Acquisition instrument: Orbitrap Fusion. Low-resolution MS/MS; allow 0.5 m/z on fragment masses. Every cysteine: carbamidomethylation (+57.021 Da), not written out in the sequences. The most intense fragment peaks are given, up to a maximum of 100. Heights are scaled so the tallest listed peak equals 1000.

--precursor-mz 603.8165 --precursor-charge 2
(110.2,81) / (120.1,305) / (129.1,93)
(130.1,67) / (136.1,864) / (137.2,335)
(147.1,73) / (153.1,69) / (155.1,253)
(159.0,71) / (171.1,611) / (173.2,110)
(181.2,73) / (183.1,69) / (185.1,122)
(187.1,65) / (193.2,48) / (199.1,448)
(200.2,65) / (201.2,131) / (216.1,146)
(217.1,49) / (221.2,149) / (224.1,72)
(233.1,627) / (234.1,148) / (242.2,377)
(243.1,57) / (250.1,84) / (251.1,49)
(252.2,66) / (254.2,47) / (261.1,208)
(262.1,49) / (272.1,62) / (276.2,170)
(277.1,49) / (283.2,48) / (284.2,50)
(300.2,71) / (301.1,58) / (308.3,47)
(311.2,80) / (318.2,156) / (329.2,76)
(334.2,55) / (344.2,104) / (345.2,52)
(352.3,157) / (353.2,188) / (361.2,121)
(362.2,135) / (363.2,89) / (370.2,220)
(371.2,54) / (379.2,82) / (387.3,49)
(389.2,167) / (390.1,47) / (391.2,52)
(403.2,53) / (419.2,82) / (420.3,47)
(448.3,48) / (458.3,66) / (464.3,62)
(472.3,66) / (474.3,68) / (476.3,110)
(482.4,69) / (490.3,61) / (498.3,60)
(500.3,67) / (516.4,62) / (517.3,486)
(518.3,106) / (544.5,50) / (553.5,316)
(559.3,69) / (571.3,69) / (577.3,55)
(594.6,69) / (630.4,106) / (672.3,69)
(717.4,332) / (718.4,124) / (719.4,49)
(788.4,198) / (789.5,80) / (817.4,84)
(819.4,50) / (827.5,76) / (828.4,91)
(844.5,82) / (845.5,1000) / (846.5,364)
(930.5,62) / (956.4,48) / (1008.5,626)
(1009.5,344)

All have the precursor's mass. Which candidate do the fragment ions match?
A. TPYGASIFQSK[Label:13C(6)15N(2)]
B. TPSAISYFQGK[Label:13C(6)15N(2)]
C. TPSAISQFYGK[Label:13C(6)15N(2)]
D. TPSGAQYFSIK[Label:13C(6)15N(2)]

Answer: A (TPYGASIFQSK[Label:13C(6)15N(2)]). Matched ions (b and y): 15 for A, 4 for B, 4 for C and 4 for D.

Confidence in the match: 99%
Fragment annotation:
mz,ion
120.1,immonium F
136.1,immonium Y
155.1,y1
171.1,a2
181.2,b2-H2O
199.1,b2
224.1,y2-H2O
242.2,y2
334.2,a3
344.2,b3-H2O
352.3,y3-H2O
353.2,y3-NH3
362.2,b3
370.2,y3
371.2,y3 isotope
391.2,a4
419.2,b4
472.3,b5-H2O
490.3,b5
500.3,y4-NH3
517.3,y4
518.3,y4 isotope
553.5,y10++
559.3,b6-H2O
577.3,b6
630.4,y5
672.3,b7-H2O
717.4,y6
718.4,y6 isotope
788.4,y7
789.5,y7 isotope
819.4,b8-H2O
827.5,y8-H2O
828.4,y8-NH3
845.5,y8
846.5,y8 isotope
1008.5,y9
1009.5,y9 isotope